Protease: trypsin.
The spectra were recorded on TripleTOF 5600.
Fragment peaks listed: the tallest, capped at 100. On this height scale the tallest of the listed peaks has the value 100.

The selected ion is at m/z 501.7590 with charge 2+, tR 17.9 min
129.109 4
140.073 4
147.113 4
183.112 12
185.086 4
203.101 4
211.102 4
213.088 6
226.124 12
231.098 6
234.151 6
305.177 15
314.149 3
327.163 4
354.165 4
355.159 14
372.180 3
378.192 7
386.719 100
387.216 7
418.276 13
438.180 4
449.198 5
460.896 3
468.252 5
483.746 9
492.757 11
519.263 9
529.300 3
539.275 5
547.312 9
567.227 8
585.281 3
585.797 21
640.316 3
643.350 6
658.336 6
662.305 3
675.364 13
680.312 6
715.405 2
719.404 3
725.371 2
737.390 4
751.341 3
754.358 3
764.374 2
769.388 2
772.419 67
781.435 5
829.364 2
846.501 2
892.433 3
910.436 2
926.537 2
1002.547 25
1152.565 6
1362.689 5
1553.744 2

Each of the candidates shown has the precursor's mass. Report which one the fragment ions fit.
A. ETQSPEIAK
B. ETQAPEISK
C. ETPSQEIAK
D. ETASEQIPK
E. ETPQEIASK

Answer: E (ETPQEIASK). Matched ions (b and y): 4 for A, 5 for B, 5 for C, 4 for D and 8 for E.

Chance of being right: 99%
Peak annotations: {"y1": 147.11, "a2": 203.10, "b2-H2O": 213.09, "b2": 231.10, "y3": 305.18, "PQE internal": 355.16, "y7²⁺": 386.72, "parent-H2O²⁺": 492.76, "y5-H2O": 529.30, "y5": 547.31, "y6-NH3": 658.34, "y6": 675.36, "b6-H2O": 680.31, "b7": 769.39, "y7": 772.42}